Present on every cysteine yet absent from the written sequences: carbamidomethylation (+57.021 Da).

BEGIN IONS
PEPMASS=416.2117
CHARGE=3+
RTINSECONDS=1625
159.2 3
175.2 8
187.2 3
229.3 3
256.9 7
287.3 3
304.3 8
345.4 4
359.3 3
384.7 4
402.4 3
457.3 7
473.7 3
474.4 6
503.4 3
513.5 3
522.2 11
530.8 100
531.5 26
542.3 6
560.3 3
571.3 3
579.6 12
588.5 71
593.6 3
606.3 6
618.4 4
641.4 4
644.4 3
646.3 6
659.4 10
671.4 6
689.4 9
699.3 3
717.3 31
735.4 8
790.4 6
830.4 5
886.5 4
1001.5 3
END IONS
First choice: ADNRMEILER [confident]
PTMs: none; Formula: C50H87N17O18S; Calculated monoisotopic mass: 1245.6136 Da; Precursor mass error: -0.2 ppm; Matched intensity: 74%; Backbone bonds with an ion: 9 of 9; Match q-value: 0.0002; Order taken from the database: none
Explained peaks: a2 159.2, y1 175.2, b2 187.2, b4^2 229.3, y2-NH3 287.3, y2 304.3, b6^2 359.3, b4 457.3, y7^2 473.7, y8-H2O^2 or y8-NH3^2 522.2, y8^2 530.8, b5-NH3 571.3, y9-H2O^2 579.6, y9^2 588.5, y5-H2O 641.4, y5 659.4, a6 689.4, b6-H2O 699.3, b6 717.3, y6 790.4, b7 830.4

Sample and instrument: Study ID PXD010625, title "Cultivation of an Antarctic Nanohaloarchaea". Recorded for this sample: run type: fraction series; organism: Candidatus Nanohaloarchaeum antarcticus with Halorubrum lacusprofundi (enrichment co-culture); material: cells (whole cell protein extract); extract: SDS-PAGE gel slice, in-gel trypsin digest; fraction: gel slice 52-95 kDa. Proteins were proteolysed with trypsin. Analysis was carried out on Orbitrap Fusion Lumos. Fragment m/z values are accurate only to about 0.5.